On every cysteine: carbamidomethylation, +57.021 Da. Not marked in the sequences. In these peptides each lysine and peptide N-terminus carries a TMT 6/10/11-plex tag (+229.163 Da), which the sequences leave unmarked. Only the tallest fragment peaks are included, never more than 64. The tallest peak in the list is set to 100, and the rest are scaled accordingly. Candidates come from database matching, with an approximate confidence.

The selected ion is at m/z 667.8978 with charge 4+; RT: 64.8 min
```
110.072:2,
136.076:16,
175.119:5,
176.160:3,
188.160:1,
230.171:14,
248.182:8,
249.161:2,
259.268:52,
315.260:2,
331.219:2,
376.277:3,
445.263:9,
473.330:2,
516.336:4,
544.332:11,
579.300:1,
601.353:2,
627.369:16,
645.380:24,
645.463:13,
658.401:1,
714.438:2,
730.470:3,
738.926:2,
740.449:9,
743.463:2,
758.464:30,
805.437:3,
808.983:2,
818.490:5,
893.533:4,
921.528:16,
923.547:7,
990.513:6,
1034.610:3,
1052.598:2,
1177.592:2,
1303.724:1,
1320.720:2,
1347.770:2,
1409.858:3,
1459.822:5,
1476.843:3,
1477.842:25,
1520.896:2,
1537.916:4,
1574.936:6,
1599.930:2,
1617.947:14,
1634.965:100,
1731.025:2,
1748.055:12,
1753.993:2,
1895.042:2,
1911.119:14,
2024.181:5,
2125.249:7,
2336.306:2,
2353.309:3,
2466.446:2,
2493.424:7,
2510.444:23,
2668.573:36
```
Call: TNVTLYIPQKEYDKIR
P(correct): 0.99
Modified residues: only the fixed ones | Precursor error: +2.0 ppm | Share of listed intensity explained: 67% | Bonds covered: 13 of 15 | Protein's organism: Bacillus subtilis | Stretches of unproven order: Y12-D13, K14-I15
Peak annotations:
```
110.072:2 unknown,
136.076:16 Y immonium,
175.119:5 y1,
176.160:3 unknown,
188.160:1 unknown,
230.171:14 intact tag,
248.182:8 unknown,
249.161:2 unknown,
259.268:52 unknown,
315.260:2 unknown,
331.219:2 b1,
376.277:3 unknown,
445.263:9 b2,
473.330:2 unknown,
516.336:4 a3,
544.332:11 b3,
579.300:1 unknown,
601.353:2 unknown,
627.369:16 b4-H2O,
645.380:24 b4,
645.463:13 y3,
658.401:1 unknown,
714.438:2 unknown,
730.470:3 a5,
738.926:2 unknown,
740.449:9 b5-H2O,
743.463:2 y4-NH3,
758.464:30 b5,
805.437:3 unknown,
808.983:2 unknown,
818.490:5 unknown,
893.533:4 a6,
921.528:16 b6,
923.547:7 y5,
990.513:6 int(PQKEYD),
1034.610:3 b7,
1052.598:2 y6,
1177.592:2 unknown,
1303.724:1 unknown,
1320.720:2 unknown,
1347.770:2 unknown,
1409.858:3 y7,
1459.822:5 unknown,
1476.843:3 unknown,
1477.842:25 unknown,
1520.896:2 y8-NH3,
1537.916:4 y8,
1574.936:6 unknown,
1599.930:2 unknown,
1617.947:14 y9-NH3,
1634.965:100 y9,
1731.025:2 y10-NH3,
1748.055:12 y10,
1753.993:2 unknown,
1895.042:2 unknown,
1911.119:14 y11,
2024.181:5 unknown,
2125.249:7 y13,
2336.306:2 unknown,
2353.309:3 unknown,
2466.446:2 unknown,
2493.424:7 unknown,
2510.444:23 unknown,
2668.573:36 precursor
```

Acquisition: Species: Bacillus subtilis PY79. Sample details: strain: PY79; material: mature spores; extract: high pH reversed-phase peptide fraction; fraction: 6. Proteolysis was carried out with trypsin. The spectra were recorded on Orbitrap Fusion.